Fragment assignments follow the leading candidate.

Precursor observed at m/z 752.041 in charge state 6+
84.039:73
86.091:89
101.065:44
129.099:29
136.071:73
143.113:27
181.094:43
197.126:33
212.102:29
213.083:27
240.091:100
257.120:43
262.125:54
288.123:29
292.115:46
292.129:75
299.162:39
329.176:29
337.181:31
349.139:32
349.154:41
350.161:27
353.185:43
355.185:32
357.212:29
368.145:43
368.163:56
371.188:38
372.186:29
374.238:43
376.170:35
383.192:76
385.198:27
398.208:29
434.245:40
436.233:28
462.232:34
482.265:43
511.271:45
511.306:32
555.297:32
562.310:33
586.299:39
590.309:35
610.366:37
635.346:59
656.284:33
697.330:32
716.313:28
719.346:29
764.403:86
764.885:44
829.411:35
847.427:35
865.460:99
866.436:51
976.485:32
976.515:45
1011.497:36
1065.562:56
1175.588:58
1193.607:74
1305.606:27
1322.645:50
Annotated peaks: 292.129: b2, 349.154: b3, 357.212: y3-NH3, 374.238: y3, 383.192: int(PDGL), 462.232: b4, 635.346: y5, 764.403: y6, 847.427: y7-H2O, 976.485: y8-NH3, 1175.588: y10-H2O, 1305.606: y11-NH3, 1322.645: y11
Best candidate: YQGLQQQEAKPDGLVTDSSAELQSLEQQLEEAQTENFNIK (possible)
Observed mass: 4506.202 Da

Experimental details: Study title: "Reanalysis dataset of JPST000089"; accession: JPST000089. In terms of species, the sample is from Homo sapiens. Conditions of this sample: strain: TIG-120; material: dermal fibroblast cells. The protease here was trypsin. The peptides were measured on TripleTOF 5600.